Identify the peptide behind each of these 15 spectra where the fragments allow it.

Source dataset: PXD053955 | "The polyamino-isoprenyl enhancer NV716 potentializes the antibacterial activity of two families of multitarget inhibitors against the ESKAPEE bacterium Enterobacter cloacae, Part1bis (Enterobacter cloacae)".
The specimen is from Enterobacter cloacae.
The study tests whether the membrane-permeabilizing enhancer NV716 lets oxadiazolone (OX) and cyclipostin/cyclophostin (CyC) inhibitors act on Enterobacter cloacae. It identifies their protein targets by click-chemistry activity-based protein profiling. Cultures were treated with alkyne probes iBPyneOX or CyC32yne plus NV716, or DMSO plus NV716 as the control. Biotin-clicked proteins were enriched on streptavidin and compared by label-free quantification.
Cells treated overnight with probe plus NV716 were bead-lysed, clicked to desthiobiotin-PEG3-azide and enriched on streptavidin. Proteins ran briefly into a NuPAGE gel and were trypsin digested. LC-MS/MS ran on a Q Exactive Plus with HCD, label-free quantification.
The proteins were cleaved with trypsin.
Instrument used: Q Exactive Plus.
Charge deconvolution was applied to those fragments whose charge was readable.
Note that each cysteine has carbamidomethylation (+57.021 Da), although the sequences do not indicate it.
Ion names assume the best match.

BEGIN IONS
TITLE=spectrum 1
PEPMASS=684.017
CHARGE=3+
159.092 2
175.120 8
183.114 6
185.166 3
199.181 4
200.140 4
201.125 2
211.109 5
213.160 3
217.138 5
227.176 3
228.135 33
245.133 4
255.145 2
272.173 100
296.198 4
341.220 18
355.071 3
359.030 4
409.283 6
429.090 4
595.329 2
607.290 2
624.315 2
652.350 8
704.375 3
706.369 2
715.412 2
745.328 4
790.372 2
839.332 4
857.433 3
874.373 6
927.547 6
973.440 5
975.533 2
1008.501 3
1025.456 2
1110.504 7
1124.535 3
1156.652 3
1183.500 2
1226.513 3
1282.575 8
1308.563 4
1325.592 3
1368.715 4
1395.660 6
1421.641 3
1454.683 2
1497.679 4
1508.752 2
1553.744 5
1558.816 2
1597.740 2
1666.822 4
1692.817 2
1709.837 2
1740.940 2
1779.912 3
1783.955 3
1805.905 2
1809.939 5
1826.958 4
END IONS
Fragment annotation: 175.12 y1 +R, 272.17 y2 +P, 745.33 y6, 874.37 y7 +E, 973.44 y8 +V, 1110.50 y9 +H, 1497.68 y12 +TDK[+43.0058], 1709.84 y14 +LV, 228.14 b2 +LN, 341.22 b3 +L, 255.15 y2-NH3, 1692.82 y14-NH3, 211.11 b2-NH3, 200.14 a2, 183.11 internal VT-H2O, 185.17 internal LV-CO, 199.18 internal LL-CO, 201.13 internal VT, 213.16 internal LV, 227.18 internal LL, 159.09 imm(W)
Sequence: LNLLVTDK[+43.0058]HVEGWDDPR [good]

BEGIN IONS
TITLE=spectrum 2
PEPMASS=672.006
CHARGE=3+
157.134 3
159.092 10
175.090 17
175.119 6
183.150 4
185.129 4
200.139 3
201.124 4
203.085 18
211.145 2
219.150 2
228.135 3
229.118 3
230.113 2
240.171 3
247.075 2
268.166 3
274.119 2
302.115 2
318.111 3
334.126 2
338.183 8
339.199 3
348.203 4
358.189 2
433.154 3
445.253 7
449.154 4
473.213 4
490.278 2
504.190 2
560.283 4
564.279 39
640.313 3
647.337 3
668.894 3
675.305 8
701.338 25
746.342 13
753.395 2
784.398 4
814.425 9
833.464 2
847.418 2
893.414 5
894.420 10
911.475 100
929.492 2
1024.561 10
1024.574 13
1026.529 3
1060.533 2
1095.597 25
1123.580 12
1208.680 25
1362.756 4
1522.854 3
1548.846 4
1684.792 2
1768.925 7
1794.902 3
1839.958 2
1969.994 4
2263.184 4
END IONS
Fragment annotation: 175.12 y1 +R, 338.18 y2 +Y, 564.28 y4 +PE, 701.34 y5 +H, 814.43 y6 +L, 911.48 y7 +P, 1024.56 y8 +L, 1095.60 y9 +A, 1208.68 y10 +L, 203.09 b2 +MA, 334.13 b3 +M, 449.15 b4 +D, 1362.76 y11-NH3, 1548.85 y12-NH3, 1794.90 y14-NH3, 175.09 a2, 157.13 internal LA-CO, 183.15 internal LP-CO, 185.13 internal LA, 211.15 internal LP, 247.08 internal MD, 274.12 internal DW-CO, 302.12 internal DW, 318.11 internal AMD, 348.20 internal PLH, 358.19 internal WK[+43.0058], 433.15 internal MDW, 473.21 internal DWK[+43.0058], 504.19 internal AMDW, 159.09 imm(W)
Sequence: MAMDWK[+43.0058]LALPLHPEYR [good]

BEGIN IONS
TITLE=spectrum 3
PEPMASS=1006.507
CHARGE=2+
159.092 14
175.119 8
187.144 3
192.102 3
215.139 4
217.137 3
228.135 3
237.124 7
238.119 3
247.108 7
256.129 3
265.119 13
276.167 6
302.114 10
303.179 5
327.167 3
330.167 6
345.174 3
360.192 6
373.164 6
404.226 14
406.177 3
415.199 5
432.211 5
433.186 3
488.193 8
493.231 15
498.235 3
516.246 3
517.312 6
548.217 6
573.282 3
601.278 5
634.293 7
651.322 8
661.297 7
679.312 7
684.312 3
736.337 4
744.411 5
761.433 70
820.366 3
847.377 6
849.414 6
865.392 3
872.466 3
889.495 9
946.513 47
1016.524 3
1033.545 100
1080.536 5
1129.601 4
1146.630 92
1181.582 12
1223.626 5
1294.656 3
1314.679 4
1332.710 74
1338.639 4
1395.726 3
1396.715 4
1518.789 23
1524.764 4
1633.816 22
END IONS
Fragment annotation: 175.12 y1 +R, 303.18 y2 +Q, 404.23 y3 +T, 517.31 y4 +L, 761.43 y6 +PF, 889.50 y7 +Q, 946.51 y8 +G, 1033.55 y9 +S, 1146.63 y10 +L, 1332.71 y11 +W, 1518.79 y12 +W, 1633.82 y13 +D, 265.12 b2 +YT, 493.23 b4 +ID, 679.31 b5 +W, 865.39 b6 +W, 744.41 y6-NH3, 872.47 y7-NH3, 1016.52 y9-NH3, 1129.60 y10-NH3, 247.11 b2-H2O, 360.19 b3-H2O, 661.30 b5-H2O, 847.38 b6-H2O, 237.12 a2, 187.14 internal TI-CO, 215.14 internal TI, 302.11 internal DW, 330.17 internal TID, 415.20 internal IDW, 488.19 internal DWW, 516.25 internal TIDW, 573.28 internal WWLS, 601.28 internal IDWW, 159.09 imm(W)
Sequence: YTIDWWLSGQPFLTQR as its M+1 isotope [tentative] / YTLDWWLSGQPFLTQR as its M+1 isotope [tentative]

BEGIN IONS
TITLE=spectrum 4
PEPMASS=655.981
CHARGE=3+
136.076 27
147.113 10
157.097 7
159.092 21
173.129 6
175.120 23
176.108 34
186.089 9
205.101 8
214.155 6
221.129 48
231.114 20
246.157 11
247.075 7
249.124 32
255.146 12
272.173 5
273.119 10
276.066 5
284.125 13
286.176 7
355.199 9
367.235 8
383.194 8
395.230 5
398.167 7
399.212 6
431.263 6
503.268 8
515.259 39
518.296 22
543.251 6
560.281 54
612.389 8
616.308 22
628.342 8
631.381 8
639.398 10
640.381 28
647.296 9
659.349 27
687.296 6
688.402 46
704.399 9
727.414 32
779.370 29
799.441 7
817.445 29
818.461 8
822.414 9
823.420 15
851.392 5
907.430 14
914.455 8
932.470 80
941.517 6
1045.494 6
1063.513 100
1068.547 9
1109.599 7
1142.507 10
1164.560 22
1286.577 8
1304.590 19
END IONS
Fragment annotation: 175.12 y1 +R, 515.26 y4 +PQD, 616.31 y5 +T, 779.37 y6 +Y, 907.43 y7 +Q, 1304.59 y11, 273.12 y2-NH3, 1286.58 y11-H2O, 395.23 b4-NH3, 214.16 a2, 398.17 internal PN[+0.9840]GQ, 136.08 imm(Y)
Sequence: QIGIYSPN[+0.9840]GQQYTPQDR [good]

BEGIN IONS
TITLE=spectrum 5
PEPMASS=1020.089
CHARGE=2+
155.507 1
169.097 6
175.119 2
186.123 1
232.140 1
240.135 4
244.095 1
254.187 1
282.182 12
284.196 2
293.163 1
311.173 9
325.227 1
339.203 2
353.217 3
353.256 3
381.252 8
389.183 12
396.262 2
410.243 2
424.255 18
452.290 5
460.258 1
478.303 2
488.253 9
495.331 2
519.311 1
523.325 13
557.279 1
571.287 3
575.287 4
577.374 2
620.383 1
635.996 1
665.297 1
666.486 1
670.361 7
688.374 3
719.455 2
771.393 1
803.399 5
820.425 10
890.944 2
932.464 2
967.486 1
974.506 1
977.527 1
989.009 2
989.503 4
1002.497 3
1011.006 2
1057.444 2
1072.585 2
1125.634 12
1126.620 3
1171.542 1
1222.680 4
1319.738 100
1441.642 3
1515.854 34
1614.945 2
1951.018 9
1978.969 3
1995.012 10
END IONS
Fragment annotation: 519.31 y5, 1125.63 y11, 1222.68 y12 +P, 1319.74 y13 +P, 1515.85 y15 +PV, 1614.95 y16 +V, 240.14 b3 +AAP, 311.17 b4 +A, 424.26 b5 +I, 523.33 b6 +V, 620.38 b7 +P, 719.46 b8 +V, 293.16 b4-H2O, 396.26 a5, 495.33 a6, 169.10 internal AP, 282.18 internal PAI, 284.20 internal AIV, 353.22 internal APAI, 381.25 internal PAIV, 460.26 internal PPPPA, 478.30 internal PAIVP, 577.37 internal PAIVPV
Sequence: AAPAIVPVPPPPAQNVTAVTK as its M+1 isotope [good]

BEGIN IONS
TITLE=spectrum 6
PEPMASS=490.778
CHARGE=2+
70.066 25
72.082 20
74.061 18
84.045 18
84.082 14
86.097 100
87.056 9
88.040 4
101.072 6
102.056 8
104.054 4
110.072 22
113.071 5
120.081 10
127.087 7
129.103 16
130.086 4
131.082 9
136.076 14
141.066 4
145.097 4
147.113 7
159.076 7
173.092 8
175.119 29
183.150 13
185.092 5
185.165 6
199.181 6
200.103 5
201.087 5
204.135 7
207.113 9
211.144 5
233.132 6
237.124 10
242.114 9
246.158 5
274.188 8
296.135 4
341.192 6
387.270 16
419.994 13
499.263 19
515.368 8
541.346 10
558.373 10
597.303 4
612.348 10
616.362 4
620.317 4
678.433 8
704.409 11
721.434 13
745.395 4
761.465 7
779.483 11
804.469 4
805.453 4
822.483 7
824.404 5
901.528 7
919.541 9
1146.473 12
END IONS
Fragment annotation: 175.12 y1 +R, 274.19 y2 +V, 387.27 y3 +L, 558.37 y4 +K[+43.0058], 721.43 y5 +Y, 822.48 y6 +T, 159.08 b2 +GT, 541.35 y4-NH3, 704.41 y5-NH3, 804.47 y6-H2O, 805.45 y6-NH3, 141.07 b2-H2O, 242.11 b3-H2O, 131.08 a2, 72.08 imm(V), 74.06 imm(T), 86.10 imm(L/I), 136.08 imm(Y)
Sequence: GTTYK[+43.0058]LVR [good]

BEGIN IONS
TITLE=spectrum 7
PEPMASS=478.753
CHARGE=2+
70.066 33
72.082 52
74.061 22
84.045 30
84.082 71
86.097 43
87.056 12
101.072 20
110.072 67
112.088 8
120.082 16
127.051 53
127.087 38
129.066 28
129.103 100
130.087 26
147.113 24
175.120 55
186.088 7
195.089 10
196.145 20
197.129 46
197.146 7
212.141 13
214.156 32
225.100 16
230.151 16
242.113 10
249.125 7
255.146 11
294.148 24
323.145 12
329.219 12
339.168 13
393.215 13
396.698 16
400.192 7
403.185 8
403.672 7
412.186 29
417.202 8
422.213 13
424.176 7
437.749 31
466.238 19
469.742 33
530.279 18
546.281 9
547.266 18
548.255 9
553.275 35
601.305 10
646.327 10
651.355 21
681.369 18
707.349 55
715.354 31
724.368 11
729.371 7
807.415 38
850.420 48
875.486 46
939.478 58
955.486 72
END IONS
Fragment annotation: 147.11 y1 +K, 294.15 y2 +M[+15.9949], 393.22 y3 +V, 530.28 y4 +H, 601.31 y5 +A, 715.35 y6 +N, 129.10 y1-H2O, 130.09 y1-NH3, 230.15 y2-CH4SO, 329.22 y3-CH4SO, 651.36 y6-CH4SO, 339.17 b3-NH3, 546.28 b5-H2O, 547.27 b5-NH3, 646.33 b6-NH3, 396.70 b7-H2O 2+, 101.07 a1, 214.16 a2, 469.74 precursor-H2O 2+, 323.15 internal NAH, 422.21 internal NAHV, 72.08 imm(V), 84.05 imm(Q-NH3), 84.08 imm(K-NH3), 86.10 imm(L/I), 87.06 imm(N), 110.07 imm(H)
Sequence: QINAHVM[+15.9949]K [firm]

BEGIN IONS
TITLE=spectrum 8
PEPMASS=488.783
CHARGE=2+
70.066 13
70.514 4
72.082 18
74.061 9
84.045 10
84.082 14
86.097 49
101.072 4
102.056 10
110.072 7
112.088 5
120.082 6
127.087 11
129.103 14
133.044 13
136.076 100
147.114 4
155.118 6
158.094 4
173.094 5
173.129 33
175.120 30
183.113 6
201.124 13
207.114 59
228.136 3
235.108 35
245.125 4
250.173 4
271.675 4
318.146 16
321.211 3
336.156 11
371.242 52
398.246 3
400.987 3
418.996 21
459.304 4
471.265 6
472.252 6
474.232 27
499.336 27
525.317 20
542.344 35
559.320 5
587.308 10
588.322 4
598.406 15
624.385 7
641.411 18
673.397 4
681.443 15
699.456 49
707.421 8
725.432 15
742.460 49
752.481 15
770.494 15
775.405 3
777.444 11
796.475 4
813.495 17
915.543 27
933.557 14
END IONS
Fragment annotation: 175.12 y1 +R, 371.24 y3 +PV, 542.34 y4 +K[+43.0058], 271.68 y4 2+, 641.41 y5 +V, 321.21 y5 2+, 742.46 y6 +T, 813.50 y7 +A, 235.11 b2 +YA, 336.16 b3 +T, 158.09 y1-NH3, 525.32 y4-NH3, 624.39 y5-NH3, 725.43 y6-NH3, 796.48 y7-NH3, 398.25 y7-H2O 2+, 318.15 b3-H2O, 588.32 b5-H2O, 207.11 a2, 173.09 internal AT, 173.13 internal TV-CO, 183.11 internal TV-H2O, 201.12 internal TV, 70.07 imm(P), 72.08 imm(V), 74.06 imm(T), 112.09 imm(R-NH3), 136.08 imm(Y)
Sequence: YATVK[+43.0058]PVR [good]

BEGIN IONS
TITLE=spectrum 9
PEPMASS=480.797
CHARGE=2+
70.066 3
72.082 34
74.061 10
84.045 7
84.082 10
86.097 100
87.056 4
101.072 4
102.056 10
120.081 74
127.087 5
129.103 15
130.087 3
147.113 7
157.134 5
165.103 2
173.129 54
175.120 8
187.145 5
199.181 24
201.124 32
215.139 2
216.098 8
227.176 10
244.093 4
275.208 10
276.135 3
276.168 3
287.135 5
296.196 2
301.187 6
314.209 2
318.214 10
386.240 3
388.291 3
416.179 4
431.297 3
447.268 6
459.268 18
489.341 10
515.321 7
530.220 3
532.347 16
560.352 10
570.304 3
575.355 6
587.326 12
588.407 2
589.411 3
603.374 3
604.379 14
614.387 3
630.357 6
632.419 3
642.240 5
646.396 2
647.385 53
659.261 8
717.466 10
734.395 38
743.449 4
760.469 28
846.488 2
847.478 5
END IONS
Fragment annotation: 147.11 y1 +K, 275.21 y2 +K, 560.35 y4 +RE, 647.39 y5 +S, 760.47 y6 +I, 201.12 b2 +SI, 314.21 b3 +I, 129.10 y1-H2O, 130.09 y1-NH3, 386.24 y3-H2O, 630.36 y5-NH3, 743.45 y6-NH3, 296.20 b3-H2O, 173.13 a2, 199.18 internal II-CO, 227.18 internal II, 84.05 imm(E-H2O), 84.08 imm(K-NH3), 86.10 imm(L/I), 102.06 imm(E)
Sequence: SIISREKK [tentative] / SLISLK[+43.0058]TR [speculative]

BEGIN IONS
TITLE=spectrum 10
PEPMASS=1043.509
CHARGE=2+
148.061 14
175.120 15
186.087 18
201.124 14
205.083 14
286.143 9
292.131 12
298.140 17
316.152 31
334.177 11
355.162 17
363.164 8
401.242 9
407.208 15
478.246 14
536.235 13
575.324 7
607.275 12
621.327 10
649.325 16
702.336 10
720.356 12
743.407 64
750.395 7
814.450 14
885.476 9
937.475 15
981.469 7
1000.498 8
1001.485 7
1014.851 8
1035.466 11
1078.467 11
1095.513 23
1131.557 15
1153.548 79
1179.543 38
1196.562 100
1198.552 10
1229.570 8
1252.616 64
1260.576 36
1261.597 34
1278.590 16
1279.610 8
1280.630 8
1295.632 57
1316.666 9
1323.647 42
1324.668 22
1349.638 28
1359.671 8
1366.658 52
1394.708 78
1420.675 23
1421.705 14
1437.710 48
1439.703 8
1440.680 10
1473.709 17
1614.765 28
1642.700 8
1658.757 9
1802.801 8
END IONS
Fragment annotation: 175.12 y1 +R, 407.21 y3 +TM, 478.25 y4 +A, 750.40 y6 +TK[+43.0058], 1095.51 y9 +DET, 1196.56 y10 +T, 1295.63 y11 +V, 1366.66 y12 +A, 1437.71 y13 +A, 201.12 b2 +LS, 316.15 b3 +D, 649.33 b6 +LGY, 720.36 b7 +A, 1179.54 y10-NH3, 1349.64 y12-NH3, 1420.68 y13-NH3, 298.14 b3-H2O, 621.33 a6, 286.14 internal DLG, 292.13 internal GYA, 334.18 internal LGY
Sequence: LSDLGYAAVTDETTK[+43.0058]ATMR [good]

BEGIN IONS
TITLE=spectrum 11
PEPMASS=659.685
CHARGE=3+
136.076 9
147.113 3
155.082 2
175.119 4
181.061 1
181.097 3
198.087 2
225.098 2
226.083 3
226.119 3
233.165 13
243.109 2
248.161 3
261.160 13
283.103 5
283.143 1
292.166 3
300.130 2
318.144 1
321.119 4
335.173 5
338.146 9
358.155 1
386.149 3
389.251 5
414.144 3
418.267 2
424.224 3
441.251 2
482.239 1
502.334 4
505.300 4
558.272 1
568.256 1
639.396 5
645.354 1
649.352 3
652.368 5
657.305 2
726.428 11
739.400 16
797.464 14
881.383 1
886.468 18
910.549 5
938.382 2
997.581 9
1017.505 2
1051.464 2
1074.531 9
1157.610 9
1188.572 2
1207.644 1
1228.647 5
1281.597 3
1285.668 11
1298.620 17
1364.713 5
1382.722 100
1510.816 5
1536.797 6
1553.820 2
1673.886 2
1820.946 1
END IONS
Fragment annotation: 175.12 y1 +R, 389.25 y3 +TL, 502.33 y4 +I, 639.40 y5 +H, 726.43 y6 +S, 797.46 y7 +A, 910.55 y8 +L, 997.58 y9 +S, 1157.61 y10 +C, 1228.65 y11 +A, 1285.67 y12 +G, 1382.72 y13 +P, 1553.82 y14 +K[+43.0058], 261.16 b2 +LF, 424.22 b3 +Y, 1364.71 y13-H2O, 1536.80 y14-NH3, 233.17 a2, 155.08 internal PG, 225.10 internal SH, 226.12 internal PGA, 335.17 internal YK[+43.0058], 386.15 internal PGAC, 482.24 internal FYK[+43.0058], 136.08 imm(Y)
Sequence: LFYK[+43.0058]PGACSLASHITLR [good]

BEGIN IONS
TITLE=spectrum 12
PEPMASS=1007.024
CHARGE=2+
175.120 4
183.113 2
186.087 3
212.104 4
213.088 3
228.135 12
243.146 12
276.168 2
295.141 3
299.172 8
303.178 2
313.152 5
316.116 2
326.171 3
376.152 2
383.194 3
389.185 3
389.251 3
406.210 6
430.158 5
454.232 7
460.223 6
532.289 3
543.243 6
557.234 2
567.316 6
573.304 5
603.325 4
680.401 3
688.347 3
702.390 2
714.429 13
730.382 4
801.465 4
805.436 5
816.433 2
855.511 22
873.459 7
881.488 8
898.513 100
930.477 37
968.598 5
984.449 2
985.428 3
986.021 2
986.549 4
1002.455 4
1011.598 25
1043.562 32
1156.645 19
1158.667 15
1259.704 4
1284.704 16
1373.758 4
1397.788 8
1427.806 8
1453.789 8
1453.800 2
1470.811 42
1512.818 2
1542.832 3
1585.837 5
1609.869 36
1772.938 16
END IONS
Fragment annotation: 175.12 y1 +R, 276.17 y2 +T, 389.25 y3 +I, 714.43 y6 +PGK[+43.0058], 801.47 y7 +S, 898.51 y8 +P, 1011.60 y9 +L, 1158.67 y10 +F, 1259.70 y11 +T, 1373.76 y12 +N, 1470.81 y13 +P, 1585.84 y14 +D, 228.14 b2 +IN, 299.17 b3 +A, 543.24 b5 +ED, 1002.46 b9, 881.49 y8-NH3, 1453.79 y13-NH3, 984.45 b9-H2O, 985.43 b9-NH3, 186.09 internal NA, 212.10 internal PN, 213.09 internal DP, 295.14 internal PNT-H2O, 313.15 internal PNT, 316.12 internal AED, 430.16 internal NAED, 460.22 internal PNTF, 573.30 internal PNTFL
Sequence: INAEDPNTFLPSPGK[+43.0058]ITR [good]

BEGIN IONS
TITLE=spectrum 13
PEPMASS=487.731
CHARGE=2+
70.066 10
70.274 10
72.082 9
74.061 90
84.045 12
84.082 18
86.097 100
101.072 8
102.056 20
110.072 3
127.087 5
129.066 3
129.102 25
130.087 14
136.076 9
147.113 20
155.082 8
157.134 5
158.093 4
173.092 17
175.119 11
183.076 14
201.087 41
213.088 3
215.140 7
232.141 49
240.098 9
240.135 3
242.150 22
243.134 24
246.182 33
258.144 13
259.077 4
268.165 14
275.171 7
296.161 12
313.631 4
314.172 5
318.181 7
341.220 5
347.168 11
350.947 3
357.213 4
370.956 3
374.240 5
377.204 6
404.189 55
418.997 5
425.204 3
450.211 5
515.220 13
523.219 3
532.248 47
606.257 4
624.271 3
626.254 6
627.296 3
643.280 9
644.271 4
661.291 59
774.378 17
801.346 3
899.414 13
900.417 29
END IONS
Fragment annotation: 175.12 y1 +R, 232.14 y2 +G, 347.17 y3 +N[+0.9840], 404.19 y4 +G, 532.25 y5 +Q, 661.29 y6 +E, 774.38 y7 +I, 201.09 b2 +EA, 314.17 b3 +I, 158.09 y1-NH3, 515.22 y5-NH3, 643.28 y6-H2O, 644.27 y6-NH3, 183.08 b2-H2O, 296.16 b3-H2O, 425.20 b4-H2O, 102.06 a1, 173.09 a2, 215.14 internal IE-CO, 243.13 internal IE, 84.05 imm(E-H2O), 86.10 imm(L/I), 101.07 imm(Q)
Sequence: EAIEQGN[+0.9840]GR [firm]

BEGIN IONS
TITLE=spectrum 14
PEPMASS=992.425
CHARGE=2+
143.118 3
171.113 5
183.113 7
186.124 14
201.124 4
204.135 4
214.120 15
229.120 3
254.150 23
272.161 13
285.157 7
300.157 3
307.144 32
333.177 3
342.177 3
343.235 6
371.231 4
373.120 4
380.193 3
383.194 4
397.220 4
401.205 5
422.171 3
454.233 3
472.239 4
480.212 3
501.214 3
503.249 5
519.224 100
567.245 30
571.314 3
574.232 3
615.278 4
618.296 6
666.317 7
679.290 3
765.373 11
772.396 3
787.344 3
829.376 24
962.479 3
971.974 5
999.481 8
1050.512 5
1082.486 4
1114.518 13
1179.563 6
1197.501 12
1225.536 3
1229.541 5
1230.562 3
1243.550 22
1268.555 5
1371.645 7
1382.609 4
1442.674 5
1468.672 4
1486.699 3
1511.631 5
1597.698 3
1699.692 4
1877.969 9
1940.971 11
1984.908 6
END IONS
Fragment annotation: 307.14 y2 +CK, 422.17 y3 +D, 519.22 y4 +P, 618.30 y5 +V, 765.37 y6 +F, 1082.49 y9 +STE, 1197.50 y10 +N[+0.9840], 1268.56 y11 +A, 1382.61 y12 +N, 1511.63 y13 +E, 1699.69 y15 +GM, 214.12 b2 +NV, 285.16 b3 +A, 342.18 b4 +G, 787.34 b8, 501.21 y4-H2O, 186.12 a2, 143.12 internal VA-CO, 171.11 internal VA, 373.12 internal PDC
Sequence: NVAGMENAN[+0.9840]STEFVPDCK [firm]

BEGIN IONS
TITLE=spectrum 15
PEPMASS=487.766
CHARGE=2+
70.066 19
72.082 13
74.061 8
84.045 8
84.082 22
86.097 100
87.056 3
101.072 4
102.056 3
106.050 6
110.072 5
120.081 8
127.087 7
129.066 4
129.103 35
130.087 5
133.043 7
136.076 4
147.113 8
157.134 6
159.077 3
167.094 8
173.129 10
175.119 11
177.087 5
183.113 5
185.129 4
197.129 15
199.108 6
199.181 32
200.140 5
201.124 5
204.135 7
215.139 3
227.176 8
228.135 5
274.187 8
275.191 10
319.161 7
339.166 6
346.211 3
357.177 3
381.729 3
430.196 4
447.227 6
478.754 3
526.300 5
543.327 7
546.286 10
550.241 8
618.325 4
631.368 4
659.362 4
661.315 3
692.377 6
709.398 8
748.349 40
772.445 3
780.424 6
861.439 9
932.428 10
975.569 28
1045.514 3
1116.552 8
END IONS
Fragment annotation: 147.11 y1 +K, 319.16 y3 +GD, 546.29 y5 +VQ, 661.32 y6 +D, 748.35 y7 +S, 861.44 y8 +L, 227.18 b2 +LL, 129.10 y1-H2O, 130.09 y1-NH3, 430.20 y4-NH3, 199.18 a2, 478.75 precursor-H2O 2+, 72.08 imm(V), 84.05 imm(Q-NH3), 84.08 imm(K-NH3), 86.10 imm(L/I), 101.07 imm(Q)
Sequence: LLSDVQGDK [good]